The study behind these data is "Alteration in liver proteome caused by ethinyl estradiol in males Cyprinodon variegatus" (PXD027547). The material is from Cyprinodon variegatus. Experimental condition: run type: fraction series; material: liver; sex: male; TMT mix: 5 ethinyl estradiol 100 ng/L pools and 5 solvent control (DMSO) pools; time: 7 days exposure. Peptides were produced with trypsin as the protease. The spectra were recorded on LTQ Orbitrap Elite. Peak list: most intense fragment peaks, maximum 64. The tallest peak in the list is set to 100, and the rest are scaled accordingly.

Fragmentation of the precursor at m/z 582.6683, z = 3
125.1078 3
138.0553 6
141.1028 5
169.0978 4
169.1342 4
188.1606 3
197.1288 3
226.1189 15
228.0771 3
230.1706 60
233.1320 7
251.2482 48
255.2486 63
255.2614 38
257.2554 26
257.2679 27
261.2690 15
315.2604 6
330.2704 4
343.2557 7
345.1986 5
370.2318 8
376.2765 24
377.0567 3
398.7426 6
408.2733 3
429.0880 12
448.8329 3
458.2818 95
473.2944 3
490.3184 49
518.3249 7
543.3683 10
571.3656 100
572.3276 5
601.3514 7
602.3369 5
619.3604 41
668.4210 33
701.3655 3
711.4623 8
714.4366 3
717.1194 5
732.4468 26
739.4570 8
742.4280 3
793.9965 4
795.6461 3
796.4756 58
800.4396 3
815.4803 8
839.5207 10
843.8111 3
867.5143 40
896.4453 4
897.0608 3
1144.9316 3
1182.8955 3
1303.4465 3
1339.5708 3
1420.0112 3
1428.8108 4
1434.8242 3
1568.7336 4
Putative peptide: (tmt)-IDIPAGAM(ox)LENK(tmt) (0.99)
Mods: a TMT 6/10/11-plex tag on the N-terminus, oxidation on M8 and a TMT 6/10/11-plex tag on K12 | Mass error: +1.8 ppm | Intensity explained: 63% | Observed mass: 1744.983 Da
Ion assignments:
141.1028: internal PA-CO
169.0978: internal PA
226.1189: internal PAG
230.1706: whole tag
315.2604: a1
343.2557: b1
376.2765: y1
458.2818: b2
473.2944: y2-NH3
490.3184: y2
543.3683: a3
571.3656: b3
601.3514: y3-H2O
602.3369: y3-NH3
619.3604: y3
668.4210: b4
711.4623: a5
714.4366: y4-H2O
732.4468: y4
739.4570: b5
796.4756: b6
815.4803: y5-CH4SO
839.5207: a7
867.5143: b7